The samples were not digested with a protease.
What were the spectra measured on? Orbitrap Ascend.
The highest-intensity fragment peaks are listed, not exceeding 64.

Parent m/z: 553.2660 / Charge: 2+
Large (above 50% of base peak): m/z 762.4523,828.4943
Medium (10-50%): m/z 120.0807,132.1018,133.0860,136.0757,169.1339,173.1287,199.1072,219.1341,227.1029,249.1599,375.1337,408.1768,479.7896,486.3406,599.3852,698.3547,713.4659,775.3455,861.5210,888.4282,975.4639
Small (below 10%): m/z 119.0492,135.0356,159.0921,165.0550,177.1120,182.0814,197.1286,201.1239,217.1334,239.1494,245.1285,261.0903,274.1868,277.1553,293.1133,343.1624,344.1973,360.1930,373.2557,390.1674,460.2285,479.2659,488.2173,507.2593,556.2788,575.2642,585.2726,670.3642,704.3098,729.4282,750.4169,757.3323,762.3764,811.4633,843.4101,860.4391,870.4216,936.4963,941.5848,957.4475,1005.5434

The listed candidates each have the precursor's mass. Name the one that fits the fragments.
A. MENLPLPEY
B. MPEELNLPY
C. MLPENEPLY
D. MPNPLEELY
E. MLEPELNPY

Option A. Counting the matched b and y ions gives 7 for A, 1 for B, 3 for C, 1 for D and 2 for E.

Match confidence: 99%
Fragment annotation: 182.0814 is y(1); 408.1768 is y(3); 261.0903 is b(2); 375.1337 is b(3); 488.2173 is b(4); 585.2726 is b(5); 698.3547 is b(6); 293.1133 is y(2)-H2O; 390.1674 is y(3)-H2O; 670.3642 is a(6); 136.0757 is Imm-Y